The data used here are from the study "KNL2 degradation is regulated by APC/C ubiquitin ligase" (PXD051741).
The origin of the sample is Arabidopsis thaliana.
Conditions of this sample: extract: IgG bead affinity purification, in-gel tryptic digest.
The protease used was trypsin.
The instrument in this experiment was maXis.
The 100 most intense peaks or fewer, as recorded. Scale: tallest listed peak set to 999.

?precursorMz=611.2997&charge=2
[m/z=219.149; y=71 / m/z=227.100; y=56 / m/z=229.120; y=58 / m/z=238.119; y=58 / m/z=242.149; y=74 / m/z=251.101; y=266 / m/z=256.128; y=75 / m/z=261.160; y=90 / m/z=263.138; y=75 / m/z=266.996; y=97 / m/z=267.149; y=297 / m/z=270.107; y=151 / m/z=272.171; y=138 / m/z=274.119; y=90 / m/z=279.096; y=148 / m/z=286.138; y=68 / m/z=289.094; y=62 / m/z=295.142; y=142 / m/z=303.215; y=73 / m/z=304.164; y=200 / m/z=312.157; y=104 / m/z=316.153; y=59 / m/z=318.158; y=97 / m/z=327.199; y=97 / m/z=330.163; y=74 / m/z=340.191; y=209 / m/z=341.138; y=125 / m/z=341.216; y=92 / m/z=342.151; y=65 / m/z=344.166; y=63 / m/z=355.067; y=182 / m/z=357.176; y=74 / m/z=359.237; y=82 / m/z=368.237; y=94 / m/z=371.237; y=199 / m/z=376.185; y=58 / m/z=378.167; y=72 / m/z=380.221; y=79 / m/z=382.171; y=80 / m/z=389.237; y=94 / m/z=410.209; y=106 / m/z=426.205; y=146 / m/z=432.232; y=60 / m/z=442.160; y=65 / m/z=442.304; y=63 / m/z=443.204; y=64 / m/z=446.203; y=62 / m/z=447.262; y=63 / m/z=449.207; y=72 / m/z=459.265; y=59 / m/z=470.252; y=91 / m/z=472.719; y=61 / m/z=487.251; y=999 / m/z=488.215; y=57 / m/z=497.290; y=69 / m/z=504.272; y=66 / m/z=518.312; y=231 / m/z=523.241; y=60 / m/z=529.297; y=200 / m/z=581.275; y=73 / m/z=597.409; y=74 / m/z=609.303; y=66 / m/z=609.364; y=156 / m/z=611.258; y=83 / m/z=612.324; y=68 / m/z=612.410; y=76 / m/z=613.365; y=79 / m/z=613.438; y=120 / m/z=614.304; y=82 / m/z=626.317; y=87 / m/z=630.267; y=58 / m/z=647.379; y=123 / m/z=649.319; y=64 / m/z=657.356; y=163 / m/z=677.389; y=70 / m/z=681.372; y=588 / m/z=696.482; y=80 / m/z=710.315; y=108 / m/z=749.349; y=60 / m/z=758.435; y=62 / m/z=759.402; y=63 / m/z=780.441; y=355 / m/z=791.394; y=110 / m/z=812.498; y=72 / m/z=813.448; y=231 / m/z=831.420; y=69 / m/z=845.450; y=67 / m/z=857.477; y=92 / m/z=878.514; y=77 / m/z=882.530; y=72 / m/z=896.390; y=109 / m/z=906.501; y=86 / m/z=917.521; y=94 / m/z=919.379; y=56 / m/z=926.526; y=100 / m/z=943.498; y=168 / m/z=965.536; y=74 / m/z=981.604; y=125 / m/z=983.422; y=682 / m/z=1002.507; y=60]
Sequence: DYYVYFVPR
How sure: firm
Modifications: none; Chemical formula: C61H80N12O15; Monoisotopic mass: 1220.5866 Da; Precursor error: -1.4 ppm; Share of listed intensity explained: 18%; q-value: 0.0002; Order taken from the database: D1-Y2, P8-R9
Assigned peaks:
272.171	y2
371.237	y3
518.312	y4
681.372	y5
780.441	y6
943.498	y7
279.096	b2
442.160	b3
251.101	a2